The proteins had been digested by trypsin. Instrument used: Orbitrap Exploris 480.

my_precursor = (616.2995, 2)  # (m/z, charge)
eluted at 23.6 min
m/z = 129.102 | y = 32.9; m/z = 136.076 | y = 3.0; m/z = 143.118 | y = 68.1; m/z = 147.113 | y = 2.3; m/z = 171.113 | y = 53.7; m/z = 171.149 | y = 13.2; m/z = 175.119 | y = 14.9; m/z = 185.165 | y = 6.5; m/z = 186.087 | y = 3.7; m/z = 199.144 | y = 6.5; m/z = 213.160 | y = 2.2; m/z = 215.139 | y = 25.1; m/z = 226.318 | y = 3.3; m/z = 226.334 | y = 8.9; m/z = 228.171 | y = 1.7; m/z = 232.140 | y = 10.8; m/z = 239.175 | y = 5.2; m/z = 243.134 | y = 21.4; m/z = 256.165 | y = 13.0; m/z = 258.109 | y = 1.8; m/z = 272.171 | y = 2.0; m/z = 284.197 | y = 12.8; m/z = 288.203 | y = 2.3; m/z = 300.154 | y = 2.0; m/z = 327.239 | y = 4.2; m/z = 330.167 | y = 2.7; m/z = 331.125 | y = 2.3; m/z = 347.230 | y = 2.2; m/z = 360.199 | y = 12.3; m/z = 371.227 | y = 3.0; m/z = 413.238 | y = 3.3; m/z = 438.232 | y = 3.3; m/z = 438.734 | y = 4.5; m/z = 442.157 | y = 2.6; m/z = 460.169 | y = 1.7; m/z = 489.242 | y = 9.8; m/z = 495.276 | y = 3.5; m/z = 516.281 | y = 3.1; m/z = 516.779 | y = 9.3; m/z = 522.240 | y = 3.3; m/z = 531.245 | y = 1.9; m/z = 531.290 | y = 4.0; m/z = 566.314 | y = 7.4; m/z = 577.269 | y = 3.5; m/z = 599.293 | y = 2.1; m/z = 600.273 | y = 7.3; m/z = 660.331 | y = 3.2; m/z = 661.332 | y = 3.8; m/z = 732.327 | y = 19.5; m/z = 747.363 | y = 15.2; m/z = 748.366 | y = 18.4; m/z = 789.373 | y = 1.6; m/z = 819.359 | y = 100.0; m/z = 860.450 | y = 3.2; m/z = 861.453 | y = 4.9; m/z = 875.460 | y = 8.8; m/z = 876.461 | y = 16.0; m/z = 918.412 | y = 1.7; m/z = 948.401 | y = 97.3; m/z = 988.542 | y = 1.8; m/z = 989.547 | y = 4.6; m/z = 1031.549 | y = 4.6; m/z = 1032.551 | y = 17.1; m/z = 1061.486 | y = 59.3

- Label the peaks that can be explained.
  175.12 [y1]; 232.14 [y2]; 360.20 [y3]; 489.24 [y4]; 732.33 [y6]; 819.36 [y7]; 948.40 [y8]; 1061.49 [y9]; 531.25 [y9²⁺]; 171.11 [b2]; 284.20 [b3]; 413.24 [b4]; 599.29 [y5-H2O]; 600.27 [y5-NH3]; 522.24 [y9-H2O²⁺]; 143.12 [a2]; 185.17 [internal-VI-CO]; 186.09 [internal-QG]; 213.16 [internal-VI]; 215.14 [internal-IE-CO]; 243.13 [internal-IE]; 258.11 [internal-QE]; 330.17 [internal-IES]; 331.13 [internal-SDQ]; 460.17 [internal-ESDQ]

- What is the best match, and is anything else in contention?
  AVIESDQEQGR [99%]

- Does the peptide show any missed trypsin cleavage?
  It has none.

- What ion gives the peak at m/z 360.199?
  m/z: 360.199 | Ion: y3 | Description: the last 3 residues (QGR), charge 1+